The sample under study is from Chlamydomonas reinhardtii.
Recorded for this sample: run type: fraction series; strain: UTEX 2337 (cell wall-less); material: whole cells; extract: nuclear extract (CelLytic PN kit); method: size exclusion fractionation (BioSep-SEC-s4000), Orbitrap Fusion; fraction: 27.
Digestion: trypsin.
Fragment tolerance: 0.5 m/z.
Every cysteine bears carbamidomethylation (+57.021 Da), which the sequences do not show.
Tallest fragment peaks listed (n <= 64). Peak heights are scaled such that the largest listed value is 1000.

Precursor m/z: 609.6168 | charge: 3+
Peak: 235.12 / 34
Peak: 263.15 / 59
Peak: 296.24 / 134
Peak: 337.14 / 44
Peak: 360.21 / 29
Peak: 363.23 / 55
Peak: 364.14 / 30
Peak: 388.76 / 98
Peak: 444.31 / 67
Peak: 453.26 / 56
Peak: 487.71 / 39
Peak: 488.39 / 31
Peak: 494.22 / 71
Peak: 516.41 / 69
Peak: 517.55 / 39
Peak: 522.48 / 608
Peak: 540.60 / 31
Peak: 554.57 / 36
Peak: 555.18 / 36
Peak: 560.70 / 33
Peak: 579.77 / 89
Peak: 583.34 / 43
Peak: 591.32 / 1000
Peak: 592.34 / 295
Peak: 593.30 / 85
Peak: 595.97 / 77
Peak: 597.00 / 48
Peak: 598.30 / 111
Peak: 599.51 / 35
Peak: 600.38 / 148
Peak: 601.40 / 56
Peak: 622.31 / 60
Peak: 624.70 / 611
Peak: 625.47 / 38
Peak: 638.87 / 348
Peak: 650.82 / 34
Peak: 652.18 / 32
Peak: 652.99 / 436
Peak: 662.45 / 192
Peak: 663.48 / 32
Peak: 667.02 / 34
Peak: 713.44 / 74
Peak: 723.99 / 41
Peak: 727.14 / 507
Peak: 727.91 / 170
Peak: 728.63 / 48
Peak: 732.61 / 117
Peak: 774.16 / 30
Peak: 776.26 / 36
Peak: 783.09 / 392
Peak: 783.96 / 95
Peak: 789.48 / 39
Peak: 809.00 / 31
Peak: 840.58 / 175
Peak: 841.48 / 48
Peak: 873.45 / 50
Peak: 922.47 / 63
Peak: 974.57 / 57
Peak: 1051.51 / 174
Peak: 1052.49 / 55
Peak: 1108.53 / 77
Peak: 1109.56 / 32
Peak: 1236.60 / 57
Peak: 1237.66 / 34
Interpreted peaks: 591.32: y5 | 522.48: y13+++ | 783.09: y13++ | 592.34: y5 M+1 | 840.58: y14++ | 1051.51: b8 | 296.24: y5++ | 732.61: y12++ | 388.76: y7++ | 595.97: y10++ | 1108.53: b9 | 494.22: y4 | 922.47: b7 | 263.15: b2 | 1236.60: b10 | 1052.49: b8 M+1 | 363.23: y3 | 235.12: a2 | 1237.66: b10 M+1 | 1109.56: b9 M+1
Potential peptides:
  FDTCLREEGKPMMGR: 99%
Elemental formula: C75H123N23O24S3 | Mass error: +0.7 ppm | Matched intensity: 46% | Protein match: 2-oxoglutarate dehydrogenase, mitochondrial (CHLRE_12g537200v5, A0A2K3D581) | Organism: Chlamydomonas reinhardtii | Order taken from the database: C4-L5, R6-E7, M13-R15